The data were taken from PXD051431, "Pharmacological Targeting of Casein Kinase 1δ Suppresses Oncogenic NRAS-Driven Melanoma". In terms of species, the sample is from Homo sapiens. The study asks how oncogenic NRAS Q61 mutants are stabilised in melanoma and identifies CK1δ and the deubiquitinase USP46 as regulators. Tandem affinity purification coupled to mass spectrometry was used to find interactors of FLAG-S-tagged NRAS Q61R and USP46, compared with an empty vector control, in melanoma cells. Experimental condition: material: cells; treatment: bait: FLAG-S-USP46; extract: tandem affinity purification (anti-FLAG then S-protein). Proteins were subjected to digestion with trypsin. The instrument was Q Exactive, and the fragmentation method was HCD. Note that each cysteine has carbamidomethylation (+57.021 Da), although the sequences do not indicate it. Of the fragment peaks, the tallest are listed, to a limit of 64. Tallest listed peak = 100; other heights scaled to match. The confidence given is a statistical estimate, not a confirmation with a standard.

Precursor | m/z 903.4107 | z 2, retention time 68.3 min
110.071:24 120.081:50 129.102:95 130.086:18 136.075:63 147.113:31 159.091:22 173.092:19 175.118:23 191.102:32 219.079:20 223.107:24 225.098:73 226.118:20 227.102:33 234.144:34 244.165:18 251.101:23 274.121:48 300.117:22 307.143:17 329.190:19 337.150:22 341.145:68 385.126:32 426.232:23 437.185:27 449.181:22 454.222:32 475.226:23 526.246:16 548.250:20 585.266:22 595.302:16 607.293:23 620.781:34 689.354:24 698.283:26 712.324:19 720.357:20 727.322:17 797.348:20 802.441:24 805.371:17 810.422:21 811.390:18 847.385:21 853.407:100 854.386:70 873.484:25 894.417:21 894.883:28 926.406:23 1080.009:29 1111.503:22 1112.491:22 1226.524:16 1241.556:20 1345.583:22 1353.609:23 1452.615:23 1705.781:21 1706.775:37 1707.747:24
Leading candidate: (pyro)-QNKPENWDVWYESK
Posterior probability: 0.99
Modifications: cyclisation to pyroglutamate on the N-terminus
Molecular formula: C83H112N20O26
Calculated mass: 1804.8057 Da
Bond coverage: 9 of 13
Protein's organism: Homo sapiens
Order taken from the database: Q1-K3, P4-E5, Y11-E12
Fragment ions:
mz,ion
129.102,y1-18
130.086,y1-17
136.075,Y immonium
147.113,y1
159.091,W immonium
234.144,y2
337.150,b3-17
526.246,y4
548.250,y8-17(2+)
712.324,y5
811.390,y6
894.417,precursor-18(2+)
894.883,precursor-17(2+)
926.406,y7
1112.491,y8
1226.524,y9
1452.615,y11